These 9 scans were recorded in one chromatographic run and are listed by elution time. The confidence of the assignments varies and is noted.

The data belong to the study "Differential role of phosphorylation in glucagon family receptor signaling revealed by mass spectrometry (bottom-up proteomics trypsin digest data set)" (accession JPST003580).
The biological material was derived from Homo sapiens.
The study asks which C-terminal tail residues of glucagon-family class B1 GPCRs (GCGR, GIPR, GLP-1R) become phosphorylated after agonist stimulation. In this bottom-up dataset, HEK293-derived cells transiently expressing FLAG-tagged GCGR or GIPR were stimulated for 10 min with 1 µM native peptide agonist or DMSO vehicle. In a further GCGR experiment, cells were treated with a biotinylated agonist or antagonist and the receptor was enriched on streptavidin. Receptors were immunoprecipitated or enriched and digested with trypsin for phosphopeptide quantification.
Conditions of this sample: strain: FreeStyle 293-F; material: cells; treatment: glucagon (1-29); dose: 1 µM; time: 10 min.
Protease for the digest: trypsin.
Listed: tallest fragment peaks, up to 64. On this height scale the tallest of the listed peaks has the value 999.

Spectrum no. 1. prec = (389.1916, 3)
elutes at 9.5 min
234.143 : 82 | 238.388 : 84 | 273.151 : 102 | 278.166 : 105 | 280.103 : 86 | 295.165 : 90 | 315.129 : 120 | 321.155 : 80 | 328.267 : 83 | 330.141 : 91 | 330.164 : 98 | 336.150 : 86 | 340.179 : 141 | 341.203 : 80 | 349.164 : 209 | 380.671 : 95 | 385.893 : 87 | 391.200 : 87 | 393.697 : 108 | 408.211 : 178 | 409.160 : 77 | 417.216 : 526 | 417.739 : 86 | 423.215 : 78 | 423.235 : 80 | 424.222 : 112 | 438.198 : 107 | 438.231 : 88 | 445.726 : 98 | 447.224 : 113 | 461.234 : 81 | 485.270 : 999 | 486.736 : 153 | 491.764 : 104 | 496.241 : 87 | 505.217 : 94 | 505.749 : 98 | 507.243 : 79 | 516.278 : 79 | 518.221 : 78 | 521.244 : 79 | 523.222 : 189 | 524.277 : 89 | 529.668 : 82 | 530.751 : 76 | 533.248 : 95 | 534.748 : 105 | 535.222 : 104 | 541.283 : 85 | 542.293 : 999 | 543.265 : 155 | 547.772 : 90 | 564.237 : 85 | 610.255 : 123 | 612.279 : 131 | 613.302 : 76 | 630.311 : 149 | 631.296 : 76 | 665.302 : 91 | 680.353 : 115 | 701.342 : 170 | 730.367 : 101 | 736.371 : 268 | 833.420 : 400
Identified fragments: -
First choice: no peptide assigned

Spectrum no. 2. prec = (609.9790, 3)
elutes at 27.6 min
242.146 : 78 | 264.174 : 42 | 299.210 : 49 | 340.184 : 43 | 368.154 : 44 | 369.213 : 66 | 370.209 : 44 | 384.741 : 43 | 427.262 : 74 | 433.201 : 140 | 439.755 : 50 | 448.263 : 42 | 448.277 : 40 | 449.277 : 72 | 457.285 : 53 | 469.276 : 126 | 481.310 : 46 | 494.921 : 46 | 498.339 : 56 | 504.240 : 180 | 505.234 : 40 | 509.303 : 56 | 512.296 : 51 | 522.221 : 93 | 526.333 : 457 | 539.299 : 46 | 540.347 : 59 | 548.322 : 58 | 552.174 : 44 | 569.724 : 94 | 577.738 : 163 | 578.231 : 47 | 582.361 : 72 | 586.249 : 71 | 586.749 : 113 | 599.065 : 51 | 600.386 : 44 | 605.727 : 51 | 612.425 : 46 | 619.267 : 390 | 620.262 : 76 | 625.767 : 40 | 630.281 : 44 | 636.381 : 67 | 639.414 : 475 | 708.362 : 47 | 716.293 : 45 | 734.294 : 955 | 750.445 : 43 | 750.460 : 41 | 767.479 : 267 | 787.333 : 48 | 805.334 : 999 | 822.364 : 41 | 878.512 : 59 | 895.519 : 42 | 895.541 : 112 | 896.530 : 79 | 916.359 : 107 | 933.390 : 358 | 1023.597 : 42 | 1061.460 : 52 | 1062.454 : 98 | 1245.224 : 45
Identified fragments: 433.201 [y3]; 504.240 [y4]; 619.267 [y5]; 734.294 [y6]; 805.334 [y7]; 933.390 [y8]; 1061.460 [y9]; 299.210 [b2]; 427.262 [b3]; 526.333 [b4]; 639.414 [b5]; 767.479 [b6]; 895.541 [b7]; 448.277 [b7++]; 1023.597 [b8]; 512.296 [b8++]; 716.293 [y6-H2O]; 787.333 [y7-H2O]; 916.359 [y8-NH3]; 522.221 [y9-H2O++]; 586.249 [y10-H2O++]; 586.749 [y10-NH3++]; 509.303 [b4-NH3]; 750.445 [b6-NH3]; 878.512 [b7-NH3]; 439.755 [b7-NH3++]; 539.299 [b9-NH3++]; 498.339 [a4]; 370.209 [int LQQ]; 469.276 [int QVLQ]
First choice: (+57.02)-KIQVLQQQADDAEER, probability 60%; or K(+57.02)IQVLQQQADDAEER, probability 5%
The site of the modification is ambiguous.

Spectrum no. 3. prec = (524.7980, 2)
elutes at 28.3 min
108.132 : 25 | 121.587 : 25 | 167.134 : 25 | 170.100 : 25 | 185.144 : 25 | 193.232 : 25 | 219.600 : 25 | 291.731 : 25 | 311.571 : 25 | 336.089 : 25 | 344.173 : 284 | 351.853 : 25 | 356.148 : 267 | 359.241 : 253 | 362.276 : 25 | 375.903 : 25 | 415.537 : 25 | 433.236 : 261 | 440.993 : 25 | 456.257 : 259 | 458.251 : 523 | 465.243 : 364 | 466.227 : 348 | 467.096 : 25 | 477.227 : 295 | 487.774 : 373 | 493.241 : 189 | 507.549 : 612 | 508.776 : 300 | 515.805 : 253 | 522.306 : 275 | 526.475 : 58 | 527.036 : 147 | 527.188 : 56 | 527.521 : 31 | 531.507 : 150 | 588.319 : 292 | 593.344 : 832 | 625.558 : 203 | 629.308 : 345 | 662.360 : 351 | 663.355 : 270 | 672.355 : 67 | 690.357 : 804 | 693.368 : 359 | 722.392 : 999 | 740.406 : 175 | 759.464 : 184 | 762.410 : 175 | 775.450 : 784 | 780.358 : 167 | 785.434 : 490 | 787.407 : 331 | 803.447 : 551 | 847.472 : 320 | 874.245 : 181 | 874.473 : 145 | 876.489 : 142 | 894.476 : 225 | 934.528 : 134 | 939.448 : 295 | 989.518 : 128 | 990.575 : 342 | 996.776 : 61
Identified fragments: 359.241 [y3]; 522.306 [y4]; 593.344 [y5]; 722.392 [y6]; 456.257 [b3]; 690.357 [b5]; 803.447 [b6]; 874.473 [b7]; 672.355 [b5-H2O]; 785.434 [b6-H2O]; 662.360 [a5]; 775.450 [a6]
First choice: (+57.02)-RLEAYLAR, probability 60%

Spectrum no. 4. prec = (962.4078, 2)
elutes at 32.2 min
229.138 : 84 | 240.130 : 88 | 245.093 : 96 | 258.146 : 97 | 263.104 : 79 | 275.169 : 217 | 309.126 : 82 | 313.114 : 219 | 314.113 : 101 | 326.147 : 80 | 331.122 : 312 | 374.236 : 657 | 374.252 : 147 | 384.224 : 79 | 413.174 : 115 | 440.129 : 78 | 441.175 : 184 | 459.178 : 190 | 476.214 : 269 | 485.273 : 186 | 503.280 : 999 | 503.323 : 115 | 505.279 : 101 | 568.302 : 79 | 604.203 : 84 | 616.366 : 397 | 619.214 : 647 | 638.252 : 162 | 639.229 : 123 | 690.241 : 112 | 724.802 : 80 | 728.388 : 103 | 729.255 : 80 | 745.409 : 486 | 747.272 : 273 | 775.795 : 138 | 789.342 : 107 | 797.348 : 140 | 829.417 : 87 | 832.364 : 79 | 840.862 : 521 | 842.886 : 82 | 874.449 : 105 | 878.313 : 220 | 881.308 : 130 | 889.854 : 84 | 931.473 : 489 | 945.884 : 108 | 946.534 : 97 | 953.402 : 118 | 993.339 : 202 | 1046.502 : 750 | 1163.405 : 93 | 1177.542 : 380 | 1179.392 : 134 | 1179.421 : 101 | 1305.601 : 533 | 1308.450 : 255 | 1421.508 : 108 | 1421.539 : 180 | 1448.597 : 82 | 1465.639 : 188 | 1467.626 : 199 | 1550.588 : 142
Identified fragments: 275.169 [y2]; 374.236 [y3]; 503.280 [y4]; 616.366 [y5]; 745.409 [y6]; 874.449 [y7]; 931.473 [y8]; 1046.502 [y9]; 1177.542 [y10]; 1305.601 [y11]; 1465.639 [y12]; 797.348 [y13++]; 840.862 [y14++]; 331.122 [b3]; 459.178 [b4]; 619.214 [b5]; 747.272 [b6]; 878.313 [b7]; 993.339 [b8]; 1179.392 [b10]; 1308.450 [b11]; 1421.539 [b12]; 1550.588 [b13]; 258.146 [y2-NH3]; 485.273 [y4-H2O]; 728.388 [y6-NH3]; 1448.597 [y12-NH3]; 724.802 [y12-NH3++]; 832.364 [y14-NH3++]; 313.114 [b3-H2O]; 441.175 [b4-H2O]; 729.255 [b6-H2O]; 953.402 [parent-H2O++]
First choice: (+57.02)-DASQC(+57.02)QMDGEEIEVQK, probability 65%; or D(+57.02)ASQC(+57.02)QMDGEEIEVQK, probability 5%
The site of the modification is ambiguous.

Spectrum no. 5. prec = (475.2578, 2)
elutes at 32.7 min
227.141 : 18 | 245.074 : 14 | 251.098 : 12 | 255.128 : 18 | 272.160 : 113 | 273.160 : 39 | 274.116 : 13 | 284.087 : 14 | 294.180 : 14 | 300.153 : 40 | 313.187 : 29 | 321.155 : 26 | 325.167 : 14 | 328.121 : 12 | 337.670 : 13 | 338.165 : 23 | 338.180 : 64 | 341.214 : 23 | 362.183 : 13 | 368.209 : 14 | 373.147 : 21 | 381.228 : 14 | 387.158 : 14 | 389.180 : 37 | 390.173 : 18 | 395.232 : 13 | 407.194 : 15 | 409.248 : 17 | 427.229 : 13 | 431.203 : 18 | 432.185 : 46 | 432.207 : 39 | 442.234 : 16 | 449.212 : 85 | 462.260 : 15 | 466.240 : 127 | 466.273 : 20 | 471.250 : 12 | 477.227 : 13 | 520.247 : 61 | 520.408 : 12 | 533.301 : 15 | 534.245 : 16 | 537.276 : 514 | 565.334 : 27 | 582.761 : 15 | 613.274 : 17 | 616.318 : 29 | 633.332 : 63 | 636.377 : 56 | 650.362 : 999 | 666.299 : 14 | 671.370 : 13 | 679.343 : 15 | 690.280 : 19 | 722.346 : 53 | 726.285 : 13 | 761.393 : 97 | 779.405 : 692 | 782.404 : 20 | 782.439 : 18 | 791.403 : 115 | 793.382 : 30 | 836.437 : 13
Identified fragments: 338.180 [y2]; 466.240 [y3]; 537.276 [y4]; 650.362 [y5]; 779.405 [y6]; 300.153 [b2]; 321.155 [y2-NH3]; 449.212 [y3-NH3]; 520.247 [y4-NH3]; 633.332 [y5-NH3]; 761.393 [y6-H2O]; 395.232 [b3-H2O]; 466.273 [b4-H2O]; 272.160 [a2]; 313.187 [int LAQ]
First choice: (+57.02)-LELAQYR, probability 75%

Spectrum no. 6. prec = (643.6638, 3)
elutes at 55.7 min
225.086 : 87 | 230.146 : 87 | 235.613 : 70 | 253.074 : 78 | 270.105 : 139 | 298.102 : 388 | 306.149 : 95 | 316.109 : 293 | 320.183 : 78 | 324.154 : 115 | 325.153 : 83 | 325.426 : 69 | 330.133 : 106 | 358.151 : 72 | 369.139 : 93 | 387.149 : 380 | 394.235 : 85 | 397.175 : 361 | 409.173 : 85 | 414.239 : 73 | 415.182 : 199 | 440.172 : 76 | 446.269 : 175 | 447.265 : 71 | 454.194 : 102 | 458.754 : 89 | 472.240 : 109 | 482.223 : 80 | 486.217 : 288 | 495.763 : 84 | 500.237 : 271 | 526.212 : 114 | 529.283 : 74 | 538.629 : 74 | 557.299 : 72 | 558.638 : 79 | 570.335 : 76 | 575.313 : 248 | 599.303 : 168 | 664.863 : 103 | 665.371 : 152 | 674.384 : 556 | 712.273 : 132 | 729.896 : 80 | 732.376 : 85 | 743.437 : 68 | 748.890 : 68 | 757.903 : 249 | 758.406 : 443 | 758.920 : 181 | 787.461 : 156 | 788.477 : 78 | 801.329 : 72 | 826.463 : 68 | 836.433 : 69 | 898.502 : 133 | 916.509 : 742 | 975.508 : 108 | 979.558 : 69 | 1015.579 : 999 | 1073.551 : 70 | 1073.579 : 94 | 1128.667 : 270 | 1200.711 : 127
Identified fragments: 446.269 [y4]; 575.313 [y5]; 674.384 [y6]; 787.461 [y7]; 394.235 [y7++]; 916.509 [y8]; 458.754 [y8++]; 1015.579 [y9]; 1128.667 [y10]; 664.863 [y12++]; 757.903 [y14++]; 538.629 [y15+++]; 316.109 [b2]; 415.182 [b3]; 801.329 [b7]; 557.299 [y5-H2O]; 898.502 [y8-H2O]; 748.890 [y14-H2O++]; 298.102 [b2-H2O]; 397.175 [b3-H2O]; 454.194 [b4-H2O]; 712.273 [b6-H2O]; 387.149 [int GEEA]; 758.406 [y14++ M+1]
First choice: (+57.02)-EEVGEEAIVELVENGKK, probability 55%; or EE(+57.02)VGEEAIVELVENGKK, probability 10%; or E(+57.02)EVGEEAIVELVENGKK, probability 10%
The site of the modification is ambiguous.

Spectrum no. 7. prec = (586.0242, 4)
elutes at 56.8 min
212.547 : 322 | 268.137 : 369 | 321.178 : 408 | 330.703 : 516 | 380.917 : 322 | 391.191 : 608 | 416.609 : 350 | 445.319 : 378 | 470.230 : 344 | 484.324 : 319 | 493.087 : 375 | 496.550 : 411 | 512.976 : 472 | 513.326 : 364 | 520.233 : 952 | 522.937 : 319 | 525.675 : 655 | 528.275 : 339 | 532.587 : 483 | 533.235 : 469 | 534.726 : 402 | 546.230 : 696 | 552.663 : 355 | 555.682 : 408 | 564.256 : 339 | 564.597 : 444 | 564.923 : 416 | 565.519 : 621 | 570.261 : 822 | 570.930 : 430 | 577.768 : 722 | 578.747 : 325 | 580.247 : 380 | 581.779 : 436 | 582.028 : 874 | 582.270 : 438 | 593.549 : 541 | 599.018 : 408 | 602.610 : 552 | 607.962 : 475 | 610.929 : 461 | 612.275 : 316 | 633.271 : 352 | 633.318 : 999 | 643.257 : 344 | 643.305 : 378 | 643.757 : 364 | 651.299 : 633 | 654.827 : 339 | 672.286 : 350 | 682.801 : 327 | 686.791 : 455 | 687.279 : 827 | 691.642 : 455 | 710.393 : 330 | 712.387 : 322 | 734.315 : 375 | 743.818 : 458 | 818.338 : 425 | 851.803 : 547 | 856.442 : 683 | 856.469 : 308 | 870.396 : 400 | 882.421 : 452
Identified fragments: 391.191 [y3]; 520.233 [y4]; 633.318 [y5]; 578.747 [y9++]; 643.257 [y10++]; 686.791 [y11++]; 321.178 [b5++]; 856.442 [b7]; 734.315 [y12-H2O++]; 710.393 [b6-H2O]; 581.779 [parent-NH3++++]; 582.028 [parent-NH3++++ M+1]; 643.757 [y10++ M+1]
First choice: IRELESQISELQEDLESER and a calcium ion in place of two protons (+37.947 Da), position not fixed by the fragments, probability 40%

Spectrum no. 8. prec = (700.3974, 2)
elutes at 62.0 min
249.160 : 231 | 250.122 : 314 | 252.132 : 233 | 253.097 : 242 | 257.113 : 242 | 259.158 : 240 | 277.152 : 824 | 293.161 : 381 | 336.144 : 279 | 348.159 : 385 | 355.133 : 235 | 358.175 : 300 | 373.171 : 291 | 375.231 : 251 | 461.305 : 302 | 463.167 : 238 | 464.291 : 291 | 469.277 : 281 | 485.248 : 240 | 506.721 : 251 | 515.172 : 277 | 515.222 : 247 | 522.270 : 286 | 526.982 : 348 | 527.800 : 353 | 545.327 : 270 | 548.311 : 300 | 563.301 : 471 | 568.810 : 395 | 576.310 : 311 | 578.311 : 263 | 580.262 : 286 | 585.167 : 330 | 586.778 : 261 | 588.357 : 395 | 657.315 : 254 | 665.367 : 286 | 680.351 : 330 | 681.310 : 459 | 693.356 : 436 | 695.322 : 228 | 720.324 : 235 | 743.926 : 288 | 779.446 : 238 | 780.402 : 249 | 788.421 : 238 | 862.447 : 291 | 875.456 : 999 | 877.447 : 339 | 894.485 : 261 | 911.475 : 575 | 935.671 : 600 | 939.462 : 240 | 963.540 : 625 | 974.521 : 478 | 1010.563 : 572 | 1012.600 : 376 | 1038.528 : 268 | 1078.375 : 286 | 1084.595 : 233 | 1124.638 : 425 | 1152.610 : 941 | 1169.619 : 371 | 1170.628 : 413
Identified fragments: 911.475 [y8]; 1010.563 [y9]; 277.152 [b2]; 485.248 [b8++]; 1169.619 [b10]; 665.367 [y6-H2O]; 576.310 [b10-H2O++]; 249.160 [a2]; 1170.628 [b10 M+1]
First choice: YIIVVEHDLSVL, probability 50%

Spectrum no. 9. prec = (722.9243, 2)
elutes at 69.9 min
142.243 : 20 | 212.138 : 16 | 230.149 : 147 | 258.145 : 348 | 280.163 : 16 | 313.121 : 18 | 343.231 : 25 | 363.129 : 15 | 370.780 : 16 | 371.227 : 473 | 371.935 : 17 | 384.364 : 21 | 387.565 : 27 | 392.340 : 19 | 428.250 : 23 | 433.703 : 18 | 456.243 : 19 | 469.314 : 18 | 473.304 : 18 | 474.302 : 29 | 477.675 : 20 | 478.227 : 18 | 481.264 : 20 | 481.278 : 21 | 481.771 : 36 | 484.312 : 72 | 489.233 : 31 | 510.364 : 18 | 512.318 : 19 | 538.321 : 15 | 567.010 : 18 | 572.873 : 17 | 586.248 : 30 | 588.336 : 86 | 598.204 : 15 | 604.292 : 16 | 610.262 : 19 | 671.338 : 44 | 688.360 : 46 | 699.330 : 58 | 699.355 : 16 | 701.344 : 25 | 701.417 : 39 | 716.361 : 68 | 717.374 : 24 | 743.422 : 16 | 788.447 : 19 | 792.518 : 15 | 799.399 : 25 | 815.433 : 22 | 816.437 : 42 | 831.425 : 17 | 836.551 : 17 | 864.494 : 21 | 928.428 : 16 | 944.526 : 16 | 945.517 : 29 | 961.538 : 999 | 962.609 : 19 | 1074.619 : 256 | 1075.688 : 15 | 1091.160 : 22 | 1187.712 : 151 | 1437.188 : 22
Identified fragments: 473.304 [y4]; 588.336 [y5]; 701.417 [y6]; 864.494 [y7]; 961.538 [y8]; 481.278 [y8++]; 1074.619 [y9]; 1187.712 [y10]; 258.145 [b2]; 371.227 [b3]; 484.312 [b4]; 944.526 [y8-NH3]; 230.149 [a2]; 343.231 [a3]; 456.243 [int LDNL]; 489.233 [int PYLD]; 716.361 [int PYLDNL]
First choice: (+57.02)-SLLIPYLDNLVK, probability 70%